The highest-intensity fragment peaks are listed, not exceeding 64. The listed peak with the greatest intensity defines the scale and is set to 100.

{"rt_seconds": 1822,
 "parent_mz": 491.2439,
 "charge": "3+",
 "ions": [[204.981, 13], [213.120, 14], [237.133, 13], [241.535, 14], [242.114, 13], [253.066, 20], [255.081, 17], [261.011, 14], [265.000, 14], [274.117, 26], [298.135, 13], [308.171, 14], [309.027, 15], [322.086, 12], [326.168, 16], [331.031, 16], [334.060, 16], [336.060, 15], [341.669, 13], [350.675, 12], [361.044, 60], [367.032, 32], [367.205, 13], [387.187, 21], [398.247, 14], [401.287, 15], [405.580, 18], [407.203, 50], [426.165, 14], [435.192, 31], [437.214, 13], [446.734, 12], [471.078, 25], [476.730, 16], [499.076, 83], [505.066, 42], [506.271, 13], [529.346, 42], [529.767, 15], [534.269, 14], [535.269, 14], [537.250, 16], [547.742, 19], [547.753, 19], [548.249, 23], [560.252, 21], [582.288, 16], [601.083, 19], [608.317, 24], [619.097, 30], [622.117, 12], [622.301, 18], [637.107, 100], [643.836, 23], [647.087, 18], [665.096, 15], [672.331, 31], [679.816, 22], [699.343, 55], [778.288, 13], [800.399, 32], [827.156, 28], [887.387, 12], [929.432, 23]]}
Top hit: IDWKETPEAHVF
Confidence in the match: 90%
Alternative assignments: n/a
Theoretical neutral mass: 1470.7143 Da
Mass error: -3.0 ppm
Measured neutral mass: 1470.710 Da
Stretches of unproven order: W3-K4, P7-E8, A9-F12
Peak labels:
| m/z | ion |
|---|---|
| 699.343 | y6 |
| 800.399 | y7 |
| 672.331 | b5 |
| 929.432 | y8 |
| 679.816 | y11^2+ |
| 387.187 | b6^2+ |
| 622.301 | y10^2+ |
| 237.133 | y4^2+ |

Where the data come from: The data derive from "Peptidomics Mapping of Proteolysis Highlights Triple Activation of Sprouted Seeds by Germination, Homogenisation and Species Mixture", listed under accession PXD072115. Run on timsTOF Pro.